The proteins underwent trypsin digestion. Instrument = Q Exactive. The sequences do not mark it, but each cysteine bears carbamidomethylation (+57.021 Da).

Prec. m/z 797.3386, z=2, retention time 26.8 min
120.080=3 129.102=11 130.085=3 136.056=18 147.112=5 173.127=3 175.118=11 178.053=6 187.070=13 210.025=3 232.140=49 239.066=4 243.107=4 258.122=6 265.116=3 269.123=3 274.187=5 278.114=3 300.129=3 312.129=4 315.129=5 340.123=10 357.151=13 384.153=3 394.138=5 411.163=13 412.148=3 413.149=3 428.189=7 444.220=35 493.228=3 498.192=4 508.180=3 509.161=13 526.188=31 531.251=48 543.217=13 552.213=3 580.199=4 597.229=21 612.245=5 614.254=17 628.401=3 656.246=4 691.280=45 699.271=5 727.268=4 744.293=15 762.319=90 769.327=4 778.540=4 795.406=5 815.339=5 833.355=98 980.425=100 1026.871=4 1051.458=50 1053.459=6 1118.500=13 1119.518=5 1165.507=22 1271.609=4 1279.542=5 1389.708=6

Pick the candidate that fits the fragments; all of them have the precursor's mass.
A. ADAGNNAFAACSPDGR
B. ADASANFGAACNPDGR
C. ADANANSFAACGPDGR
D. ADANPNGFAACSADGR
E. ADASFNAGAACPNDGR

Answer: A (ADAGNNAFAACSPDGR). b and y ions with a match: 15 for A, 4 for B, 4 for C, 3 for D and 3 for E.

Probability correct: 99%
Fragment matches: 120.080 = imm F; 175.118 = y_1; 187.070 = b_2; 232.140 = y_2; 243.107 = internal AGN; 300.129 = internal NNA; 315.129 = b_4; 357.151 = internal AGNN; 411.163 = b_5-H2O; 412.148 = b_5-NH3; 444.220 = y_4; 526.188 = b_6-NH3; 531.251 = y_5; 543.217 = b_6; 597.229 = b_7-NH3; 614.254 = b_7; 691.280 = y_6; 744.293 = b_8-NH3; 762.319 = y_7; 815.339 = b_9-NH3; 833.355 = y_8; 980.425 = y_9; 1051.458 = y_10; 1165.507 = y_11; 1279.542 = y_12